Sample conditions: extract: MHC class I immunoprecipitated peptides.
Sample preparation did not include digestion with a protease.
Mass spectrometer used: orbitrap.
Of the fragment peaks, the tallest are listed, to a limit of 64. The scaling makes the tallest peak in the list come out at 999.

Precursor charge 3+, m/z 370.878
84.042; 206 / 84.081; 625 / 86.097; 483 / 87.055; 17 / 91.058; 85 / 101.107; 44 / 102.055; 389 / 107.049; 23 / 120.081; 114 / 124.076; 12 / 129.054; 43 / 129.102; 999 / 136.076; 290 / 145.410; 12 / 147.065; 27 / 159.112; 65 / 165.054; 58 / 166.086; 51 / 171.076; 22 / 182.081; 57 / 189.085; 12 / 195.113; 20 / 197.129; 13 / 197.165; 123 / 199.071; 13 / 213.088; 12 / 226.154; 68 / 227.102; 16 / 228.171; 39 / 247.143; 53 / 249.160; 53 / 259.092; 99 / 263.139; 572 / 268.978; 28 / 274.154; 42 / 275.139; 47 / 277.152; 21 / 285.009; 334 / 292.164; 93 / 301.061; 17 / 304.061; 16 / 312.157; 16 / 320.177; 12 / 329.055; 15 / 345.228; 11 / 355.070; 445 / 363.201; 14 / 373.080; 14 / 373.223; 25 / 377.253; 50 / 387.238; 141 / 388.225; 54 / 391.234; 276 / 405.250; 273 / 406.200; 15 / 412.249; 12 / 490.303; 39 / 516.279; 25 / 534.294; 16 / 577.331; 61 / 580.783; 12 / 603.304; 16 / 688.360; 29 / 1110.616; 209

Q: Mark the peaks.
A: 166.086 is y(1) +F; 263.139 is y(2) +P; 391.234 is y(3) +K; 490.303 is y(4) +V; 577.331 is y(5) +S; 292.164 is b(2) +KY; 405.250 is b(3) +L; 534.294 is b(4) +E; 373.223 is y(3)-H2O; 688.360 is y(6)-H2O; 274.154 is b(2)-H2O; 275.139 is b(2)-NH3; 387.238 is b(3)-H2O; 388.225 is b(3)-NH3; 516.279 is b(4)-H2O; 101.107 is a(1); 377.253 is a(3); 1110.616 is p; 406.200 is int. YLE; 84.081 is imm K-NH3; 86.097 is imm L/I; 102.055 is imm E; 120.081 is imm F; 136.076 is imm Y

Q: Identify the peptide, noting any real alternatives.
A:
- KYLESVKPF (99%)

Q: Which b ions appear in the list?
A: b2, b3 and b4.